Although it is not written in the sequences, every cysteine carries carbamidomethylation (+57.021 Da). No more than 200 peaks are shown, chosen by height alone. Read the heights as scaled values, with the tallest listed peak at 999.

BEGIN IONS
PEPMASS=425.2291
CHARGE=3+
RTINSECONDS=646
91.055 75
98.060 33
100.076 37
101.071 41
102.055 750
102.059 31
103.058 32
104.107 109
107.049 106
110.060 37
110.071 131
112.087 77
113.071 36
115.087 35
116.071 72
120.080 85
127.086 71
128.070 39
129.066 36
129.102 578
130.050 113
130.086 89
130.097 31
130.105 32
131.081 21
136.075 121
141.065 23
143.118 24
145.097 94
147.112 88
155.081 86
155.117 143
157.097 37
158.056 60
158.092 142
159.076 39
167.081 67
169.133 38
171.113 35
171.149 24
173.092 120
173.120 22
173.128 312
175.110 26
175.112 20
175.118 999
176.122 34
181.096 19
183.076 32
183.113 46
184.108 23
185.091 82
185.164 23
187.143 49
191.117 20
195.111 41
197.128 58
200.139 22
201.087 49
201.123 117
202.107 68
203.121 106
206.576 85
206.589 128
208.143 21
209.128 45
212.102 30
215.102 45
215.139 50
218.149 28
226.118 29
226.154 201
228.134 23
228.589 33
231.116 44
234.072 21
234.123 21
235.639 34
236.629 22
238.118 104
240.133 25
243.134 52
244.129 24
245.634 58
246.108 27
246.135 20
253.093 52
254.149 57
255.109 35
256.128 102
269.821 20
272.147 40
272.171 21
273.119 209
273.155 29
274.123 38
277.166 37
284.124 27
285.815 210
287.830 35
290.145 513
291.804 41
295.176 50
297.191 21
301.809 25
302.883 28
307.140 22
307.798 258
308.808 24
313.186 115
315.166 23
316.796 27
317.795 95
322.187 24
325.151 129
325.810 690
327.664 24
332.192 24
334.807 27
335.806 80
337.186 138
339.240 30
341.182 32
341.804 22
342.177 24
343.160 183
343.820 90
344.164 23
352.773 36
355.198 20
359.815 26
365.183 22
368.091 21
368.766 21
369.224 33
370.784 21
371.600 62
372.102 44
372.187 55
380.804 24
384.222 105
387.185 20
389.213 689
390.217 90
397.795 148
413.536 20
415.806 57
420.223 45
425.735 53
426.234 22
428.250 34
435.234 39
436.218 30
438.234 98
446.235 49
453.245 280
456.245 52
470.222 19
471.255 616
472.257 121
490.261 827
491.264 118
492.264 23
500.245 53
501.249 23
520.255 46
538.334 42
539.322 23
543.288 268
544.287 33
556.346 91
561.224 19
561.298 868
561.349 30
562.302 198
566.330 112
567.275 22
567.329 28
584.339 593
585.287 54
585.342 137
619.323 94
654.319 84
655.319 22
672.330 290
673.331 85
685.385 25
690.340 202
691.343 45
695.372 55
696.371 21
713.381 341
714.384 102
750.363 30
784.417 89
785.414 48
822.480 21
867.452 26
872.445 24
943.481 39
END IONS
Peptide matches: {"KPSASLEATVDR": "99%"}
Chemical formula: C53H92N16O20; Error: -1.5 ppm; Matched intensity: 62%; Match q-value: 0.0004; From protein: Small ribosomal subunit protein mS31 (Mrps31, Q61733); Species: Mus musculus; Order not shown by the fragments: K1-P2
Identified fragments: y1 (175.118), y5 (561.298), y4 (490.261), Imm-E (102.055), y3 (389.213), b5 (471.255), b6 (584.339), y2 (290.145), b7 (713.381), internal SL-28 (173.128), y6-18 (672.330), b5-18 (453.245), y5-18 (543.288), y2-17 (273.119), y6 (690.340), b2 (226.154), y5 isotope (562.302), internal PSAS (343.160), y1-17 (158.092), b6 isotope (585.342), b5 isotope (472.257), internal AT (173.092), y4 isotope (491.264), internal SL (201.123), b3 (313.186), b6-18 (566.330), b4 (384.222), internal PSA-18 (238.118), b7 isotope (714.384), internal PSA (256.128), internal AT-28 (145.097), a6 (556.346), y3 isotope (390.217), b8 (784.417), internal AT-18 (155.081), y6-18 isotope (673.331), internal PS (185.091), Imm-R-17 (112.087), internal PS-18 (167.081), y4(2+) (245.634), y3-17 (372.187), b7-18 (695.372), internal PSASLE (585.287), internal LE (243.134), internal PSASL (456.245), b3-18 (295.176), internal LE-28 (215.139), internal EA (201.087), b8 isotope (785.414), internal SL-18 (183.113), internal VD (215.102), y6 isotope (691.343), b2-17 (209.128), y3(2+) (195.111), y5-18(2+) (272.147), internal SA (159.076), y9-18 (943.481), y2-17 isotope (274.123), b3(2+) (157.097), y1 isotope (176.122), y5-18 isotope (544.287), Imm-E isotope (103.058), internal EA-18 (183.076), b6-18 isotope (567.329), internal SAS (246.108), b9-18 (867.452), a7 (685.385), y8-18 (872.445), y4 2nd isotope (492.264), internal SA-18 (141.065), internal PSAS isotope (344.164), y4-18(2+) (236.629), internal SA-28 (131.081), b2-18 (208.143), b7-18 isotope (696.371), internal ATVD (387.185), y4(2+) isotope (246.135)

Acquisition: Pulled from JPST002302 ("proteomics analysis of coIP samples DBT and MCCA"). Origin (species): Mus musculus. Conditions of this sample: genotype: wild type; treatment: IgG control pull-down. Digestion of the proteins employed trypsin. Mass spectrometer Q Exactive, fragmentation HCD.